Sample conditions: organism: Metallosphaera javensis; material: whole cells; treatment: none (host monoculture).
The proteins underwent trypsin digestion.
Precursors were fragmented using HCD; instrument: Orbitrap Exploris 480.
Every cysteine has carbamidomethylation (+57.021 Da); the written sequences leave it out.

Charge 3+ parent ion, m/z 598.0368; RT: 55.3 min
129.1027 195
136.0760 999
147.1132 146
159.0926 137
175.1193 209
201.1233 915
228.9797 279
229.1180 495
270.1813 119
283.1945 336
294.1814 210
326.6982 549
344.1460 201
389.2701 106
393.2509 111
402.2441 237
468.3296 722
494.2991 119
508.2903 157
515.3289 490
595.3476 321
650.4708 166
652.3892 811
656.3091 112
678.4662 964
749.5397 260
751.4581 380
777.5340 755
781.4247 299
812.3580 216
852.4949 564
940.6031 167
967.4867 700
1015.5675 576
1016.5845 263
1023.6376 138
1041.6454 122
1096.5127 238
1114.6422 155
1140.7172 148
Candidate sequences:
  RVIVPLVYTVHLLNR	near certain, 99%
Theoretical neutral mass: 1791.0883 Da; Backbone bonds with an ion: 10 of 14; Residues the ladder does not order: R1-V4, L13-N14
Marked peaks:
129.1027 195 n/a
136.0760 999 imm(Y)
147.1132 146 n/a
159.0926 137 n/a
175.1193 209 y(1)+
201.1233 915 TV internal
228.9797 279 n/a
229.1180 495 n/a
270.1813 119 n/a
283.1945 336 b(5)++
294.1814 210 n/a
326.6982 549 y(5)++
344.1460 201 n/a
389.2701 106 b(7)++
393.2509 111 n/a
402.2441 237 y(3)+
468.3296 722 b(4)+
494.2991 119 n/a
508.2903 157 y(8)++
515.3289 490 y(4)+
595.3476 321 n/a
650.4708 166 a(6)+
652.3892 811 y(5)+
656.3091 112 n/a
678.4662 964 b(6)+
749.5397 260 a(7)+
751.4581 380 y(6)+
777.5340 755 b(7)+
781.4247 299 n/a
812.3580 216 n/a
852.4949 564 n/a
940.6031 167 b(8)+
967.4867 700 n/a
1015.5675 576 y(8)+
1016.5845 263 n/a
1023.6376 138 b(9)-H2O+
1041.6454 122 b(9)+
1096.5127 238 n/a
1114.6422 155 y(9)+
1140.7172 148 b(10)+